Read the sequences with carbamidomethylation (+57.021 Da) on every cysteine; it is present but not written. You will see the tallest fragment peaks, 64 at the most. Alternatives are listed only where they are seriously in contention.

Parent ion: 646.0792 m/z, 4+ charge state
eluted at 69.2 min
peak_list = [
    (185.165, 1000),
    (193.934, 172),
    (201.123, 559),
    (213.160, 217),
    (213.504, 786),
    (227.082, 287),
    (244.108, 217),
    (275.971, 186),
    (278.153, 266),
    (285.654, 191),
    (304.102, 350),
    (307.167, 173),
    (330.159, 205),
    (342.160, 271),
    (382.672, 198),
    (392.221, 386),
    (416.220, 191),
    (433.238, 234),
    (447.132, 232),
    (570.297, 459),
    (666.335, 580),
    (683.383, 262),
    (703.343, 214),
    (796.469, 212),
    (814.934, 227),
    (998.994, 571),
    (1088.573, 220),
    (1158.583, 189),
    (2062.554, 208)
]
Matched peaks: 185.165 a2, 213.160 b2, 244.108 internal-WG, 285.654 y5 2+, 416.220 y4-NH3, 433.238 y4, 570.297 y5, 666.335 y18 3+, 683.383 y6, 796.469 y7, 998.994 y18 2+, 1158.583 b21-H2O 2+
Peptide candidates:
1) IVWGEPGTNGQHAFYQLIHQGTK (90%)
Modifications: none | Theoretical neutral mass: 2580.2874 Da | Backbone bonds with an ion: 6 of 22 | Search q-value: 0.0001 | Protein: Glucose-6-phosphate isomerase (GPI, P06744) | Location: 378-400 | Observed mass: 2580.288 Da | Peptide ends: one end was not made by the enzyme | Order taken from the database: I1-V2, W3-E5, P6-Q16, Q20-K23

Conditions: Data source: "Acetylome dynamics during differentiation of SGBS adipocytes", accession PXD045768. Source species: Homo sapiens. Sample details: strain: SGBS; material: differentiating adipocytes (cells); treatment: adipogenic differentiation; extract: acetyl-lysine immunoaffinity enriched peptides. Protease used: trypsin. Measurements were performed with Q Exactive HF as the instrument.